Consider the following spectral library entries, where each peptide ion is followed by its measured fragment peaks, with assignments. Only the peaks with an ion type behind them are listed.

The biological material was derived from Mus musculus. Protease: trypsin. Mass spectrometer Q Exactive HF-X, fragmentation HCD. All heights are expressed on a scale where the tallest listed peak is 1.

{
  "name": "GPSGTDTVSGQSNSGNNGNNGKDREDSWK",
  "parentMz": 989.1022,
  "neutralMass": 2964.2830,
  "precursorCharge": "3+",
  "ms2": [[224.102,0.11,"b_3-H2O"],[242.114,0.21,"b_3"],[274.117,0.02,"int(SW)"],[281.124,0.10,"b_4-H2O"],[299.136,0.08,"b_4"],[333.192,0.07,"y_2"],[382.174,0.18,"b_5-H2O"],[400.184,0.14,"b_5"],[420.223,0.34,"y_3"],[458.187,0.12,"int(PSGTD)"],[497.200,0.17,"b_6-H2O"],[515.209,0.24,"b_6"],[535.247,0.08,"y_4"],[598.247,0.12,"b_7-H2O"],[616.256,0.10,"b_7"],[697.314,0.25,"b_8-H2O"],[703.326,0.05,"y_12++"],[715.328,0.14,"b_8"],[760.343,0.04,"y_13++"],[760.845,0.05,"y_13++ 13C"],[784.353,0.10,"b_9-H2O"],[820.396,0.23,"y_6"],[845.872,0.08,"y_15++"],[889.388,0.09,"y_16++"],[1053.951,0.07,"y_19++"],[1073.960,0.16,"y_20-NH3++"],[1082.476,0.47,"y_20++"],[1117.482,0.27,"y_21-NH3++"],[1125.995,1.00,"y_21++"],[1175.528,0.37,"y_22++"],[1226.055,0.34,"y_23++"],[1283.560,0.38,"y_24++"],[1334.077,0.17,"y_25++"],[1362.595,0.21,"y_26++"],[1397.604,0.18,"y_27-NH3++"],[1406.101,0.34,"y_27++"],[1519.676,0.03,"y_13"]]
}
Estimated probability: 99%

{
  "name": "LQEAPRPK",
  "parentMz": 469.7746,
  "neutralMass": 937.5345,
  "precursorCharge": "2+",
  "ms2": [[70.066,0.44,"imm P"],[84.045,0.17,"imm E-H2O"],[84.081,0.31,"imm K-NH3"],[86.097,1.00,"imm L/I"],[102.055,0.25,"imm E"],[129.102,0.36,"y_1-H2O"],[147.113,0.18,"y_1"],[225.123,0.23,"b_2-NH3"],[242.150,0.48,"b_2"],[244.165,0.07,"y_2"],[371.191,0.09,"b_3"],[404.227,0.21,"y_7-H2O++"],[404.721,0.33,"y_7-NH3++"],[497.320,0.28,"y_4"],[568.358,0.28,"y_5"],[679.391,0.07,"y_6-H2O"],[697.399,0.72,"y_6"],[808.432,0.12,"y_7-NH3"],[825.453,0.08,"y_7"]]
}
Estimated probability: 99%

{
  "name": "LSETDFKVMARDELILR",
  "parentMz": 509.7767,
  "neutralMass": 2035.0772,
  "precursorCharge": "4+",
  "ms2": [[173.129,0.26,"a_2"],[175.119,0.34,"y_1"],[189.087,0.65,"int(SE-CO)"],[201.123,0.20,"b_2"],[217.082,0.61,"int(SE)"],[433.156,0.09,"int(SETD)"],[497.623,0.12,"y_12+++"],[558.813,0.38,"y_9++"],[569.648,0.32,"y_14+++"],[608.348,1.00,"y_10++"],[641.672,0.54,"y_16+++"],[672.395,0.54,"y_11++"],[745.929,0.60,"y_12++"],[803.443,0.47,"y_13++"],[853.967,0.73,"y_14++"],[918.480,0.04,"y_15++"]]
}
Estimated probability: 99%